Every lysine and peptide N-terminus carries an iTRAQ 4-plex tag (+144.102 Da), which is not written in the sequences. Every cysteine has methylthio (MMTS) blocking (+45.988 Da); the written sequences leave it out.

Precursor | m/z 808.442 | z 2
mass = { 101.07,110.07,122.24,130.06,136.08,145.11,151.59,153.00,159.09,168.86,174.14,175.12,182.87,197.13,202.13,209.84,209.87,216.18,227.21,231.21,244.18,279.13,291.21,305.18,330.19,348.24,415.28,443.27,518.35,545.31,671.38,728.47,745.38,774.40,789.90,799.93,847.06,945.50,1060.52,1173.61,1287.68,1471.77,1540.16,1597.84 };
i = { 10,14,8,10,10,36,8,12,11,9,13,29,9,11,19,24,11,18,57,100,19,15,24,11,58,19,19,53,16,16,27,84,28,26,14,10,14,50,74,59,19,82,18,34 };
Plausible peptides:
- GQILDTVAEIQER: confident
Elemental formula: C66[13C]3H118N19[15N]O24 | Explained intensity: 42% | Backbone bonds with an ion: 8 of 12
Peak assignments:
y9 1060.52
y10 1173.61
b2 330.19
b3 443.27
y8 945.50
tag ion 145.11
y1 175.12
y6 745.38
b5 671.38
a3 415.28
b1 202.13
y4 545.31
a1 174.14
Imm-Q 101.07
precursor-17^2+ 799.93

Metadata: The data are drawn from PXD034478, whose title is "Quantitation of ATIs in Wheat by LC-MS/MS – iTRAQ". Organisms in this study: Triticum aestivum and Triticum turgidum subsp. durum. Amylase/trypsin inhibitors (ATIs) were silenced in common wheat (Bobwhite, by RNAi) and durum wheat (Svevo, by CRISPR-Cas9 editing), and controls and silenced lines were compared by several LC-MS/MS quantitation approaches. In this iTRAQ dataset each durum or common wheat repetition combined the control cultivar (two channels) and one silenced line (two channels) in a 4-plex, fractionated into 12 high-pH fractions. The sample: material: wholemeal flour (grain); extract: total extractable protein (50% 1-propanol, Tris-HCl, DTT), tryptic peptides; itraq mix: control cultivar (114, 116) and ATI-silenced line (115, 117). Enzyme: trypsin. Spectrometer: Q Exactive HF.